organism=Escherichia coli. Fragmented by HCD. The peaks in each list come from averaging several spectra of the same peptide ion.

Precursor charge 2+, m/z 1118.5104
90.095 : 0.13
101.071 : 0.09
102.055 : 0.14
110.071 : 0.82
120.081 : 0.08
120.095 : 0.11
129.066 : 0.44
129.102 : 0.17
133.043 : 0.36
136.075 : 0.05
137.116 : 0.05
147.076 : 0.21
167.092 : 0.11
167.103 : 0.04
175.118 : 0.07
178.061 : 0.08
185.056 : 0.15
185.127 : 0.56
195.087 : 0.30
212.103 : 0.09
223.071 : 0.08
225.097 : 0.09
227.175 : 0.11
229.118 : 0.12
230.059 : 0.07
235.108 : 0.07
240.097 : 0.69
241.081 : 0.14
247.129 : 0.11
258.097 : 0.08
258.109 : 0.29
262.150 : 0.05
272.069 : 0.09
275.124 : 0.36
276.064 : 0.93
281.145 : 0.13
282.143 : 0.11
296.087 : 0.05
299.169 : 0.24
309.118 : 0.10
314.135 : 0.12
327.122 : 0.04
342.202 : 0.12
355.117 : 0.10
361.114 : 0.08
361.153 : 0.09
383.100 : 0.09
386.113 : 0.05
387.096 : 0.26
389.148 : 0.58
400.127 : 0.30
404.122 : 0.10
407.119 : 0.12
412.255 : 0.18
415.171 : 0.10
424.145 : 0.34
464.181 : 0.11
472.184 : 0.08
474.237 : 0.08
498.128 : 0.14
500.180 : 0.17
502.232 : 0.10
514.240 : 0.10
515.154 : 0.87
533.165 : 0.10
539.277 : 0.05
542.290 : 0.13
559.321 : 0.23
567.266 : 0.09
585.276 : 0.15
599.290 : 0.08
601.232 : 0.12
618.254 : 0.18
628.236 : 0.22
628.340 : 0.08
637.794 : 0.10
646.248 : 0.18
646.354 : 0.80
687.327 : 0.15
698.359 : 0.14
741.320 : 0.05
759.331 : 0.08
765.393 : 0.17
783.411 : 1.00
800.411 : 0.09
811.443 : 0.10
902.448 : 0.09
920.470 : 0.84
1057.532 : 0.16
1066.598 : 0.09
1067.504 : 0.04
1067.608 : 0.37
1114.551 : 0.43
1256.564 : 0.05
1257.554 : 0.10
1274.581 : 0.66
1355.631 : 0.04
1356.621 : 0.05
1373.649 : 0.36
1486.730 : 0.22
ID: EQC(cam)DLLVC(cam)GH(cam)HHSFINR(cam)
Confidence: outside chance
Not ruled out: EQC(cam)DLLVC(cam)GHH(cam)HSFINR(cam) (outside chance); EQC(cam)DLLVC(cam)GHHH(cam)SFINR(cam) (outside chance)
The site of the modification is ambiguous.
Protein match: Universal stress protein D (uspD, P0AAB8)
Organism: Escherichia coli
Matched peaks, taking the likeliest candidate: imm. Q at 101.071; a1 at 102.055; imm. H at 110.071; imm. F at 120.081; imm. C(cam) at 133.043; b2-H2O at 240.097; b2-NH3 at 241.081; b2 at 258.109; b3-H2O at 400.127; b4-H2O at 515.154; b4 at 533.165; a5 at 618.254; b5-H2O at 628.236; b5 at 646.248; b6-H2O at 741.320; b6 at 759.331